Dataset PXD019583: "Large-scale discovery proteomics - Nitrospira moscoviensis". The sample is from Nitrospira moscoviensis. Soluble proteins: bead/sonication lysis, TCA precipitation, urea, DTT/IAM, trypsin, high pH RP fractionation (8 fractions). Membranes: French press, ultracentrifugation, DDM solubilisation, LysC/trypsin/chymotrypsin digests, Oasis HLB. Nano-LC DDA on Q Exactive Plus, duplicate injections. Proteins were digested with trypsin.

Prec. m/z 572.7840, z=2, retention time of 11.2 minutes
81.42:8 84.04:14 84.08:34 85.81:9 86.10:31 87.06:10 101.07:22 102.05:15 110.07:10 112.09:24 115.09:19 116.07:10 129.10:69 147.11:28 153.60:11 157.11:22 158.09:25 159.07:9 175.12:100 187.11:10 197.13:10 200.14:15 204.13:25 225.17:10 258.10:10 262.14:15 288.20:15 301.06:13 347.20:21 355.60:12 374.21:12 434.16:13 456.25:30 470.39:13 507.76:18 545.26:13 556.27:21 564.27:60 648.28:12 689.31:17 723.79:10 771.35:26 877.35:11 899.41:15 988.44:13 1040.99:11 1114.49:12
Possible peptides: {"RLADDAEQAR": "90%"}
Elemental formula: C45H77N17O18 | Calculated mass: 1143.5632 Da | Matched intensity: 44% | Protein match: Endonuclease MutS2 (mutS, A0A0K2GA17) | Organism: Nitrospira moscoviensis | Measured neutral mass: 1143.553 Da | Stretches of unproven order: R1-D4, D5-E7
Peak assignments: 175.12 y1, 564.27 precursor-NH3++, 86.10 L/I immonium, 456.25 b4, 771.35 b7, 158.09 y1-NH3, 112.09 R-NH3 immonium, 157.11 y1-H2O, 101.07 Q immonium, 689.31 y6, 102.05 E immonium, 899.41 b8, 84.04 E-H2O immonium, 374.21 y3